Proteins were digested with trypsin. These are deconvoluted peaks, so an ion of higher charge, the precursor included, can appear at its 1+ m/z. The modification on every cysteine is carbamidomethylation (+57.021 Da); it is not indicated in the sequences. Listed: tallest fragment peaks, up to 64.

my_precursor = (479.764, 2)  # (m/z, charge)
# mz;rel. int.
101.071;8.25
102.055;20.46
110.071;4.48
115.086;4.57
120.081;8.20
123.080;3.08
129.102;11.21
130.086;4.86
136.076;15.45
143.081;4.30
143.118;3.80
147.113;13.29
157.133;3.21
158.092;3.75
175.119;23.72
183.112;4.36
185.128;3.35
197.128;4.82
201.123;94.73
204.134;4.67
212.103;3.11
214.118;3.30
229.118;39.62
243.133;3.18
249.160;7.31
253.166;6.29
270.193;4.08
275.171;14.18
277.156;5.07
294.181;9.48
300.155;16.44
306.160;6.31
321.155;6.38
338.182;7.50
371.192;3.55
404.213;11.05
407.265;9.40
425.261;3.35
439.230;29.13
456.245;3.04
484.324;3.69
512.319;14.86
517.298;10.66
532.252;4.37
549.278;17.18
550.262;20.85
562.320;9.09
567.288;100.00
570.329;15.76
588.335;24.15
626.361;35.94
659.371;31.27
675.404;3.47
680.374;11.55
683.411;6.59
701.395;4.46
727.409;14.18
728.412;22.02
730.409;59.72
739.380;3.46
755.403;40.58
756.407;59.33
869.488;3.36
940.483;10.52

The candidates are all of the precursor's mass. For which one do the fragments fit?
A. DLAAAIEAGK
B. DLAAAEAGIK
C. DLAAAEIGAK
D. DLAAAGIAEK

Result: A, DLAAAIEAGK. In terms of matched b and y ions, the counts are 11 for A, 8 for B, 9 for C and 8 for D.

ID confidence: almost certain, 99%
Labelled peaks: {"147.113": "y1 +K", "204.134": "y2 +G", "275.171": "y3 +A", "404.213": "y4 +E", "517.298": "y5 +I", "588.335": "y6 +A", "659.371": "y7 +A", "730.409": "y8 +A", "229.118": "b2 +DL", "300.155": "b3 +A", "371.192": "b4 +A", "129.102": "y1-H2O", "130.086": "y1-NH3", "570.329": "y6-H2O", "201.123": "a2", "214.118": "internal AAA", "102.055": "imm. E"}